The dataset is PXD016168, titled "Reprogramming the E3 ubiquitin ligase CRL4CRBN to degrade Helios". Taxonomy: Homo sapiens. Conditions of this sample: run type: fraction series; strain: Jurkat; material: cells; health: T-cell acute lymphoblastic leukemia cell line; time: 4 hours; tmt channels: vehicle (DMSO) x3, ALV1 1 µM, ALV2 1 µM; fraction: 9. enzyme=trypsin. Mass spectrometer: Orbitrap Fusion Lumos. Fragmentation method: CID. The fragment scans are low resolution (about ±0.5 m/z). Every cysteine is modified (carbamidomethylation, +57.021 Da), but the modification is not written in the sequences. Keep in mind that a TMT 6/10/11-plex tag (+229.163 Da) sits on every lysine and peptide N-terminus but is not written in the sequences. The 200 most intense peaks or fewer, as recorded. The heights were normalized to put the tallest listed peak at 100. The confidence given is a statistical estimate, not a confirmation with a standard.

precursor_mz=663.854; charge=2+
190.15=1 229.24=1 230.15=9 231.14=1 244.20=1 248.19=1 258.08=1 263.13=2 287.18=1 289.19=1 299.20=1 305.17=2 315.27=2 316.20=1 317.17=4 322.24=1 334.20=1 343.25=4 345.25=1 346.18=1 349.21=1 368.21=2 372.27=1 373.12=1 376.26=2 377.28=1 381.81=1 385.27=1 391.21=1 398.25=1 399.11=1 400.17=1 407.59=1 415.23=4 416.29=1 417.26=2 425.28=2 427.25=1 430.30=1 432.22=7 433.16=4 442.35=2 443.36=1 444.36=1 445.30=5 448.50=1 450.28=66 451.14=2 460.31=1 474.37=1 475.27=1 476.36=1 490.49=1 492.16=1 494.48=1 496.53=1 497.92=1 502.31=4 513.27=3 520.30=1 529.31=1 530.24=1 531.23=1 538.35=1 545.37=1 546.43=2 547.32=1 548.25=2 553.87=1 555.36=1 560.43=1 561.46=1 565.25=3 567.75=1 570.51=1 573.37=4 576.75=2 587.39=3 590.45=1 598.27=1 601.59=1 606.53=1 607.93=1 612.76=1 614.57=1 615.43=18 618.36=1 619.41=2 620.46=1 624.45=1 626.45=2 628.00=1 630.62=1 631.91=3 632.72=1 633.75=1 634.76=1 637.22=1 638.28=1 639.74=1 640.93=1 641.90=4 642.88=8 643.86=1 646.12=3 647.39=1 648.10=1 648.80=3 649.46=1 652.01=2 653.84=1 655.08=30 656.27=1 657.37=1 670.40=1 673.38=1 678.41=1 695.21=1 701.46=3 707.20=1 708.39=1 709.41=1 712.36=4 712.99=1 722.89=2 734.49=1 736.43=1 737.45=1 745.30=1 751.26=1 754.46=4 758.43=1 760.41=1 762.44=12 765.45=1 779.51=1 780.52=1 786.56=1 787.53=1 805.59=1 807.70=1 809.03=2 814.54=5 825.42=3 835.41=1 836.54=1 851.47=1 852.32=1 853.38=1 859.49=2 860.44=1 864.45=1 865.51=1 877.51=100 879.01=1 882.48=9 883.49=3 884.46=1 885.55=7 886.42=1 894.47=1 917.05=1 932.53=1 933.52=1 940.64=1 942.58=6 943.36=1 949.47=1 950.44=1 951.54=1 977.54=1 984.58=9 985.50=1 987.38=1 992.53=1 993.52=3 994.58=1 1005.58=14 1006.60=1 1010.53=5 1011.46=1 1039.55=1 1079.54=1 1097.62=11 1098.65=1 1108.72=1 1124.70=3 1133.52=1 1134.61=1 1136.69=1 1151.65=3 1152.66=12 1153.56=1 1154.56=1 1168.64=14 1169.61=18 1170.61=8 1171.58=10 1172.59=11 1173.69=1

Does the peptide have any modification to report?
No.

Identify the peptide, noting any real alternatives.
SQGLFDQFR
Estimated confidence: 99%
Competing matches: none close

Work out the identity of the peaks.
305.17 = y2-17; 317.17 = b1; 432.22 = y3-18; 445.30 = b2; 450.28 = y3; 451.14 = y3 isotope; 502.31 = b3; 548.25 = y4-17; 565.25 = y4; 587.39 = a4; 615.43 = b4; 655.08 = p-18(2+); 712.36 = y5; 762.44 = b5; 825.42 = y6; 859.49 = b6-18; 860.44 = b6-18 isotope; 877.51 = b6; 882.48 = y7; 883.49 = y7 isotope; 993.52 = y8-17; 994.58 = y8-17 isotope; 1005.58 = b7; 1006.60 = b7 isotope; 1010.53 = y8; 1011.46 = y8 isotope; 1124.70 = a8; 1152.66 = b8; 1153.56 = b8 isotope

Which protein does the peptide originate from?
Biorientation of chromosomes in cell division protein 1-like 1 (BOD1L1, Q8NFC6), residues 63 to 71.

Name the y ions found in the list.
y3, y4, y5, y6, y7 and y8.